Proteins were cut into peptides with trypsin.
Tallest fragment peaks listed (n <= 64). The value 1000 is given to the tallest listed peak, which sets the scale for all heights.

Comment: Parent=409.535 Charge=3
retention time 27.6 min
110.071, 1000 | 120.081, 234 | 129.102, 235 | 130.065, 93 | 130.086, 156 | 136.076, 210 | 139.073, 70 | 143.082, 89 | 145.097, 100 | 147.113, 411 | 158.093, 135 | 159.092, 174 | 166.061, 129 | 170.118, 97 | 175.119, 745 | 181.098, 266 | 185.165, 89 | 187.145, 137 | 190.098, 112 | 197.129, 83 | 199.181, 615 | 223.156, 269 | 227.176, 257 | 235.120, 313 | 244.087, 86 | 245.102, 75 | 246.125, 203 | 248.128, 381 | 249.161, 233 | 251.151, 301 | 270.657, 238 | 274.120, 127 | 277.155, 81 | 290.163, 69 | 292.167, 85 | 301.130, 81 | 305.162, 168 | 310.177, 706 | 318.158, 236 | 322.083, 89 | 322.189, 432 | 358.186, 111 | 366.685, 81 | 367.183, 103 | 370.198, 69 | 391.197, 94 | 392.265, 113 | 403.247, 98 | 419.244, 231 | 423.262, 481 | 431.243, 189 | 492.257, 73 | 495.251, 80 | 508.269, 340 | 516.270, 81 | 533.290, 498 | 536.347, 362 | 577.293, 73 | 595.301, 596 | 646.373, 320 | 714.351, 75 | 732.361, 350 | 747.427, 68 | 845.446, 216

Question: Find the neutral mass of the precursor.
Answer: Neutral mass: 1225.583 Da; formula: (m/z − 1.00728) × 3.

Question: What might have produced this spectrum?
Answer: M[+15.9949]PHLHSWFR, very high

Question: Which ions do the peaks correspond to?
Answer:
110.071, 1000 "imm H" | 120.081, 234 "imm F" | 129.102, 235 "?" | 130.065, 93 "?" | 130.086, 156 "?" | 136.076, 210 "?" | 139.073, 70 "?" | 143.082, 89 "?" | 145.097, 100 "?" | 147.113, 411 "?" | 158.093, 135 "y1-NH3+" | 159.092, 174 "imm W" | 166.061, 129 "?" | 170.118, 97 "?" | 175.119, 745 "y1+" | 181.098, 266 "b2-CH4SO+" | 185.165, 89 "?" | 187.145, 137 "?" | 190.098, 112 "?" | 197.129, 83 "?" | 199.181, 615 "?" | 223.156, 269 "?" | 227.176, 257 "?" | 235.120, 313 "?" | 244.087, 86 "?" | 245.102, 75 "?" | 246.125, 203 "y3-NH3++" | 248.128, 381 "?" | 249.161, 233 "?" | 251.151, 301 "?" | 270.657, 238 "?" | 274.120, 127 "?" | 277.155, 81 "?" | 290.163, 69 "?" | 292.167, 85 "?" | 301.130, 81 "?" | 305.162, 168 "y2-NH3+" | 310.177, 706 "?" | 318.158, 236 "b3-CH4SO+" | 322.083, 89 "?" | 322.189, 432 "y2+" | 358.186, 111 "?" | 366.685, 81 "y5++" | 367.183, 103 "?" | 370.198, 69 "?" | 391.197, 94 "?" | 392.265, 113 "?" | 403.247, 98 "?" | 419.244, 231 "?" | 423.262, 481 "?" | 431.243, 189 "b4-CH4SO+" | 492.257, 73 "?" | 495.251, 80 "?" | 508.269, 340 "y3+" | 516.270, 81 "?" | 533.290, 498 "?" | 536.347, 362 "?" | 577.293, 73 "y4-H2O+" | 595.301, 596 "y4+" | 646.373, 320 "?" | 714.351, 75 "y5-H2O+" | 732.361, 350 "y5+" | 747.427, 68 "?" | 845.446, 216 "y6+"

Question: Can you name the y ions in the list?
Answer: y1, y2, y3, y4, y5 and y6.

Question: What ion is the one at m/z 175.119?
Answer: The ion at m/z 175.119 is y1+, corresponding to the last residue (R), charge 1+.